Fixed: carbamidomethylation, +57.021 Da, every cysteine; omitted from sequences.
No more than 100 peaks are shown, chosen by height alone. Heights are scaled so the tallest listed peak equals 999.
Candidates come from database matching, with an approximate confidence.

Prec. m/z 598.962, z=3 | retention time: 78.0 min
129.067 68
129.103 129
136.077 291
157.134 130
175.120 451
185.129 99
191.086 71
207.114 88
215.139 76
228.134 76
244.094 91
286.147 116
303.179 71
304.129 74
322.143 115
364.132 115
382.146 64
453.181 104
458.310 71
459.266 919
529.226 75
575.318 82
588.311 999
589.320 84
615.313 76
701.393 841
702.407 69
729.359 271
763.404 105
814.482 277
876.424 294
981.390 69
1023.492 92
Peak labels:
175.120 y1+
303.179 y2+
459.266 y4+
588.311 y5+
701.393 y6+
814.482 y7+
615.313 y11++
382.146 b3+
453.181 b4+
981.390 b9+
286.147 y2-NH3+
364.132 b3-H2O+
191.086 a2+
157.134 internal-AL-CO
185.129 internal-AL
228.134 internal-VQ
244.094 internal-DQ
304.129 internal-SYA-H2O
322.143 internal-SYA
136.077 imm. Y
589.320 y5+ isotope
Candidates:
1) MSYALGDDQLLEGVQR (confidence 99%)
Monoisotopic mass: 1793.8618 Da
Intensity explained: 78%
Bond coverage: 9 of 15
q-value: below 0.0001
Measured neutral mass: 1793.864 Da

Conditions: Taxon: Microbacterium sp. Recorded for this sample: strain: HG3. Digest: trypsin. The peptides were measured on Q Exactive HF.